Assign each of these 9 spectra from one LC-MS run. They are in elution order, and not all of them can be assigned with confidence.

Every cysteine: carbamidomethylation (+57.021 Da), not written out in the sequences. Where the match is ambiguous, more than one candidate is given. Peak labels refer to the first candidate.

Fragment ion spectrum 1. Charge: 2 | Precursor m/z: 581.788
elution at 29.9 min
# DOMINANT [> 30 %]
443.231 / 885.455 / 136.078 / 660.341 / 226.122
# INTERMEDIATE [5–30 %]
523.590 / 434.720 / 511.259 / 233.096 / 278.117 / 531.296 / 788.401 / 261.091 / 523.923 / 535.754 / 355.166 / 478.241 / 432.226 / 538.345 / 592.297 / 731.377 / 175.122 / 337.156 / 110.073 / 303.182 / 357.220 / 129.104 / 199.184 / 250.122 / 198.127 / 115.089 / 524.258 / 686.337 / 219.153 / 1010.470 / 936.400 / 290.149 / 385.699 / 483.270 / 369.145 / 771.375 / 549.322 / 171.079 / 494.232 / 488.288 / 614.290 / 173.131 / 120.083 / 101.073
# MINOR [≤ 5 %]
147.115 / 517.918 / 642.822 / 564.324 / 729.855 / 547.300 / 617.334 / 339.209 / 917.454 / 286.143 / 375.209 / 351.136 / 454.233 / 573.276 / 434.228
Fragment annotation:
101.073 immonium Q
136.078 immonium Y
175.122 y(1)+
198.127 internal PQ-CO
226.122 internal PQ
250.122 a(2)+
261.091 b(2)-NH3+
278.117 b(2)+
303.182 y(3)+
337.156 internal PQE-H2O
355.166 internal PQE
385.699 y(7)-H2O++
432.226 y(4)+
434.228 y(8)-H2O++
434.720 y(8)-NH3++
443.231 y(8)++
454.233 internal PQEV
531.296 y(5)+
573.276 prec-NH3++
660.341 y(6)+
771.375 y(7)-NH3+
788.401 y(7)+
885.455 y(8)+
Peptide candidates:
1. YNPQEVEAGR: 0.99
Calculated monoisotopic mass: 1161.5415 Da
Matched intensity: 60%
Cleavages seen: 7 of 9

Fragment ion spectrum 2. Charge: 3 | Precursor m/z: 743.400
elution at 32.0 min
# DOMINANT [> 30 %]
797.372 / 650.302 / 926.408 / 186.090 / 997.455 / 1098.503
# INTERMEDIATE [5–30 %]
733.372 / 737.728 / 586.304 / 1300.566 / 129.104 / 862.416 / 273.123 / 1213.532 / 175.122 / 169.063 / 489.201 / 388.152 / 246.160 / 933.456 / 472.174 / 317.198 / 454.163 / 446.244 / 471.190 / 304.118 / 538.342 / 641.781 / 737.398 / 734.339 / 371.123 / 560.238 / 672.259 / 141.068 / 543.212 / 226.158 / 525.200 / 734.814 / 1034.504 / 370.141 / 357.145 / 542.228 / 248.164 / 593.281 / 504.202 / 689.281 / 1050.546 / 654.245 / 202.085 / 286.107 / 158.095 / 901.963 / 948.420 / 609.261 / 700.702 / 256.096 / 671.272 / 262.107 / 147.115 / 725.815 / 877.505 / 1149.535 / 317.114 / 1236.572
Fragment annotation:
129.104 y(1)-H2O+
147.115 y(1)+
226.158 b(2)+
248.164 y(2)+
700.702 y(20)+++
737.398 prec-H2O+++
737.728 prec-NH3+++
901.963 y(17)++
1050.546 y(20)++
Peptide candidates:
1. KPTVGLLNNGTEENKGNDVTK: 0.90
Calculated monoisotopic mass: 2227.1444 Da
Matched intensity: 10%
Cleavages seen: 5 of 20

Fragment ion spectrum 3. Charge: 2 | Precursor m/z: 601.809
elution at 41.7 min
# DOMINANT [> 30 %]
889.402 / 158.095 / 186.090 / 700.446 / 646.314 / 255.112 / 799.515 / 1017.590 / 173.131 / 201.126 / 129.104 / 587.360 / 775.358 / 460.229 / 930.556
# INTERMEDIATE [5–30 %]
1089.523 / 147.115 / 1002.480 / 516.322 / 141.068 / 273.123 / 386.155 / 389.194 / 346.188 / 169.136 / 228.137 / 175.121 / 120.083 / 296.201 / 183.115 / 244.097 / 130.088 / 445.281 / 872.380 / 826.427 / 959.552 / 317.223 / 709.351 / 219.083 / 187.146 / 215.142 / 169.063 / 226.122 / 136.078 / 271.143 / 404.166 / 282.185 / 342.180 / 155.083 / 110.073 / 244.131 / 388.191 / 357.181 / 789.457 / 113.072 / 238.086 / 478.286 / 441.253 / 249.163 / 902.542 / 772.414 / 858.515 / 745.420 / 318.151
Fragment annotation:
158.095 y(1)-NH3+
173.131 a(2)+
175.121 y(1)+
183.115 b(2)-H2O+
201.126 b(2)+
296.201 b(3)-H2O+
346.188 y(3)+
357.181 internal INE
460.229 y(4)+
646.314 y(5)+
775.358 y(6)+
872.380 y(7)-NH3+
889.402 y(7)+
1002.480 y(8)+
1089.523 y(9)+
Peptide candidates:
1. LSINEWNGNR: 0.99
Calculated monoisotopic mass: 1201.5840 Da
Matched intensity: 36%
Cleavages seen: 8 of 9
Looks chimeric with: NASMVLAAQAVK, 2+, precursor 601.84. Ions: y(1)+ 147.115, b(2)+ 186.090, b(3)+ 273.123, y(3)+ 317.223, b(4)+ 404.166, y(4)+ 445.281, y(5)+ 516.322, y(6)+ 587.360, y(7)+ 700.446, y(8)+ 799.515, y(9)+ 930.556, y(10)+ 1017.590

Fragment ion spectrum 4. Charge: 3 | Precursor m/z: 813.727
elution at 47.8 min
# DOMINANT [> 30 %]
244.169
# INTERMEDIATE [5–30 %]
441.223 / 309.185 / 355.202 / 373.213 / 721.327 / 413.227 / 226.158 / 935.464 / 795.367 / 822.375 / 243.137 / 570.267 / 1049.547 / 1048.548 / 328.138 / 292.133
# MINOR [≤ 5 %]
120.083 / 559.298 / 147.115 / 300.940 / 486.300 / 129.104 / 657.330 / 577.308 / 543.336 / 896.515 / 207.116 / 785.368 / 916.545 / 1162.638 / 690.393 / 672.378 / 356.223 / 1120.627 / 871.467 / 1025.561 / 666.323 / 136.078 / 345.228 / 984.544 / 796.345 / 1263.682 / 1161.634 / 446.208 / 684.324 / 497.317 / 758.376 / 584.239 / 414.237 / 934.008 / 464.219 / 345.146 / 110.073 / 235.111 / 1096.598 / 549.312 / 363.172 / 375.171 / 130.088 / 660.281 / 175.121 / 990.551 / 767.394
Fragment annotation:
120.083 immonium F
130.088 y(1)-NH3+
147.115 y(1)+
328.138 b(3)-H2O+
543.336 y(4)+
660.281 b(5)+
1120.627 y(10)+
Peptide candidates:
1. TPM(ox)QWDETENAGFSTGKPWLK: 0.60
2. another sequence or form: 0.40

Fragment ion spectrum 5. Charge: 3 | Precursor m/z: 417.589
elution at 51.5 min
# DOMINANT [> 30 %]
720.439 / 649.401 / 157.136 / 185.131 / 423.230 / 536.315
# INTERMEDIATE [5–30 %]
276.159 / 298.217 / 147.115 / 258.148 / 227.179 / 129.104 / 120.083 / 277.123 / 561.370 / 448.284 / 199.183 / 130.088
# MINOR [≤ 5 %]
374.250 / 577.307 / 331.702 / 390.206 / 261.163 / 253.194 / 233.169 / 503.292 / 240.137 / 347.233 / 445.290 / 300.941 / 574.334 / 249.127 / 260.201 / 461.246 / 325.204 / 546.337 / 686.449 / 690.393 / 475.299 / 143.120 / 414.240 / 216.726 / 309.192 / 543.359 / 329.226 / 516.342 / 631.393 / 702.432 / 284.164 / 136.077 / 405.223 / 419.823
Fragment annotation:
129.104 y(1)-H2O+
130.088 y(1)-NH3+
136.077 immonium Y
143.120 a(2)+
147.115 y(1)+
260.201 y(2)+
329.226 y(3)-H2O+
347.233 y(3)+
414.240 b(4)+
448.284 y(4)+
543.359 y(5)-H2O+
561.370 y(5)+
577.307 b(5)+
690.393 b(6)+
Peptide candidates:
1. GIKDYILTSLK: 0.90
Calculated monoisotopic mass: 1249.7282 Da
Matched intensity: 10%
Cleavages seen: 7 of 10
Looks chimeric with: ALIEFIK, 2+, precursor 417.27. Ions: b(2)+ 185.131, b(3)+ 298.217, y(4)+ 536.315, b(5)+ 574.334, y(5)+ 649.401

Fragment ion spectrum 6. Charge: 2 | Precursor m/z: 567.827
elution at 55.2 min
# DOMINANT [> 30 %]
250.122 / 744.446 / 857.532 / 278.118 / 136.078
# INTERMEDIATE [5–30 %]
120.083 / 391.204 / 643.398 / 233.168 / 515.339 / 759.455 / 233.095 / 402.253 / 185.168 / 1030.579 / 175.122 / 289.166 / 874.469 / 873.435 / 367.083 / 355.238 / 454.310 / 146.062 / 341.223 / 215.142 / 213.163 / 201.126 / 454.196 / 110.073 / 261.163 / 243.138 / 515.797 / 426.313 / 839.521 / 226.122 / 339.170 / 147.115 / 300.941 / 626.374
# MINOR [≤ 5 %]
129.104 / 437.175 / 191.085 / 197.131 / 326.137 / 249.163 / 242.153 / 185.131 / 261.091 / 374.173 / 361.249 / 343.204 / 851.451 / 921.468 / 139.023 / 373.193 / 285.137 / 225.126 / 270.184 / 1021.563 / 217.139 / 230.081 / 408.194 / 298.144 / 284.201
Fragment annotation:
136.078 immonium Y
175.122 y(1)+
197.131 internal LT-H2O
215.142 internal LT
242.153 internal QL
250.122 a(2)+
261.091 b(2)-NH3+
278.118 b(2)+
289.166 y(2)+
341.223 internal LLN
343.204 internal LTQ
355.238 internal QLL
373.193 b(3)-H2O+
374.173 b(3)-NH3+
391.204 b(3)+
402.253 y(3)+
515.339 y(4)+
626.374 y(5)-NH3+
643.398 y(5)+
744.446 y(6)+
839.521 y(7)-H2O+
857.532 y(7)+
Peptide candidates:
1. NYLTQLLNR: 0.99
Calculated monoisotopic mass: 1133.6193 Da
Matched intensity: 62%
Cleavages seen: 7 of 8

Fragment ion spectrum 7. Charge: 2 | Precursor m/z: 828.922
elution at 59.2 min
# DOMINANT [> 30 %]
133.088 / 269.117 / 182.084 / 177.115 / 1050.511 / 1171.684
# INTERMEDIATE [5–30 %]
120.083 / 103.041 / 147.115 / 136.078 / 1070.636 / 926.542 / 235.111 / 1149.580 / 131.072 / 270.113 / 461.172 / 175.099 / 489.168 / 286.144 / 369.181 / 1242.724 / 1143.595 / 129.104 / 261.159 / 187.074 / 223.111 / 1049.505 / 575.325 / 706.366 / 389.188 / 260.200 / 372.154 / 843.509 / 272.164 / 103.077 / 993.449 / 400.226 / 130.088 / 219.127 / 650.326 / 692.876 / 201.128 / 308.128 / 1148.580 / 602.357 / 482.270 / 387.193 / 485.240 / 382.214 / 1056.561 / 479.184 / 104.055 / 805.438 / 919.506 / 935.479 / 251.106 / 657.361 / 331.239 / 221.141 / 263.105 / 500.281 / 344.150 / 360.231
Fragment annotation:
136.078 immonium Y
182.084 y(1)+
187.074 b(2)+
251.106 y(2)-H2O+
269.117 y(2)+
272.164 a(3)+
369.181 b(4)-H2O+
387.193 b(4)+
482.270 b(5)-H2O+
500.281 b(5)+
Peptide candidates:
1. ADLSLYQLNQEISY: 0.90
Calculated monoisotopic mass: 1655.8043 Da
Matched intensity: 18%
Cleavages seen: 5 of 13
Looks chimeric with: EDNFVDEVMSQVNK, 2+, precursor 827.39. Ions: y(1)+ 147.115, y(2)+ 261.159, y(3)+ 360.231, y(5)+ 575.325, y(6)+ 706.366, y(7)+ 805.438, y(9)+ 1049.505, y(10)+ 1148.580

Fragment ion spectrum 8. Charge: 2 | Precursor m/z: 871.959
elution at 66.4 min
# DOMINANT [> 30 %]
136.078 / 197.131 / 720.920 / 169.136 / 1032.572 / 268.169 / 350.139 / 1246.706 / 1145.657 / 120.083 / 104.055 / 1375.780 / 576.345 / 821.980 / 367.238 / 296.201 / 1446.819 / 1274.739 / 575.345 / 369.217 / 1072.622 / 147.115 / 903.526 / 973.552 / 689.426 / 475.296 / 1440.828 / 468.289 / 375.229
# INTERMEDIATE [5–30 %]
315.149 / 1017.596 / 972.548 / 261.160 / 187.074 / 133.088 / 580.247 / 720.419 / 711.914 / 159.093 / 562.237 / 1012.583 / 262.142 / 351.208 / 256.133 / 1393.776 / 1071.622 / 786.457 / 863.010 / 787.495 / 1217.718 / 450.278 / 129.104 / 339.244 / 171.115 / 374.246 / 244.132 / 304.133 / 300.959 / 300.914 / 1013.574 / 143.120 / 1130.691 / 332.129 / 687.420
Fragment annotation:
120.083 immonium F
129.104 y(1)-H2O+
136.078 immonium Y
147.115 y(1)+
187.074 b(2)+
244.132 y(2)-NH3+
261.160 y(2)+
332.129 b(3)-H2O+
350.139 b(3)+
374.246 y(3)+
475.296 y(4)+
576.345 y(5)+
580.247 b(5)-H2O+
689.426 y(6)+
903.526 y(8)+
1032.572 y(9)+
1145.657 y(10)+
1246.706 y(11)+
1393.776 y(12)+
Peptide candidates:
1. EGYFTLEDVLTTLNK: 0.99
Calculated monoisotopic mass: 1741.8774 Da
Matched intensity: 34%
Cleavages seen: 12 of 14
Looks chimeric with: VPVATGSLTELVTVLDK, 2+, precursor 871.51. Ions: b(2)+ 197.131, y(2)+ 262.142, b(3)+ 296.201, b(4)+ 367.238, y(3)+ 375.229, b(5)+ 468.289, y(5)+ 575.345, y(9)+ 1017.596, y(11)+ 1217.718, y(12)+ 1274.739, y(13)+ 1375.780, y(14)+ 1446.819

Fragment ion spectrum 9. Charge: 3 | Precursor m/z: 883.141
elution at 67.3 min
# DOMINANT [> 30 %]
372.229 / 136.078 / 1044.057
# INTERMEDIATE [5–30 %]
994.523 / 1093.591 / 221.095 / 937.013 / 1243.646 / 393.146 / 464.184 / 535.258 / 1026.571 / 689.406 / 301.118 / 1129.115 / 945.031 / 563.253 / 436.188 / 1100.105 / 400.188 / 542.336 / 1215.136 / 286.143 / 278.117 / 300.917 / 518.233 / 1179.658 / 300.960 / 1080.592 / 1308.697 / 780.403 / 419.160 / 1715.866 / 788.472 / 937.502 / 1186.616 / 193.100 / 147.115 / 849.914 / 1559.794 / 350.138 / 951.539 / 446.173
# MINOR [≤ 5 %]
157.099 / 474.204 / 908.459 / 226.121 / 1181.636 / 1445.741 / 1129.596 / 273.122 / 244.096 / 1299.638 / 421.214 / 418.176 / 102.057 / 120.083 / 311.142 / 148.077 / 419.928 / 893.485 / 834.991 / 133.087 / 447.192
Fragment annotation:
102.057 immonium E
120.083 immonium F
136.078 immonium Y
147.115 y(1)+
157.099 b(2)+
286.143 b(3)+
834.991 y(15)++
945.031 y(17)++
1026.571 y(18)++
1100.105 y(19)++
1181.636 y(20)++
Peptide candidates:
1. VGEYFYGYGDTTRLPEVVVELLK: 0.90
Calculated monoisotopic mass: 2646.3581 Da
Matched intensity: 19%
Cleavages seen: 7 of 22
Looks chimeric with: YGGDAVVDSLINHEVEYVFGIPGAK, 3+, precursor 883.79. Ions: b(2)+ 221.095, b(3)+ 278.117, y(4)+ 372.229, b(4)+ 393.146, b(5)+ 464.184, y(6)+ 542.336, b(6)+ 563.253, y(7)+ 689.406, y(8)+ 788.472, y(9)+ 951.539, y(10)+ 1080.592, y(11)+ 1179.658, y(12)+ 1308.697

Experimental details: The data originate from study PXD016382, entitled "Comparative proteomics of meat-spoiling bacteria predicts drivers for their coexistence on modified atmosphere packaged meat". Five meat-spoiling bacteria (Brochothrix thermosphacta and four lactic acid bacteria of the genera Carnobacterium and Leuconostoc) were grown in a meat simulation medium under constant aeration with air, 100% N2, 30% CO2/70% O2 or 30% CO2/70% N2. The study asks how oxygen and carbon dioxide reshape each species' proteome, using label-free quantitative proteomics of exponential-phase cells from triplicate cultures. Enzyme: trypsin. The measurements used Q Exactive HF-X as the mass spectrometer and HCD for fragmentation.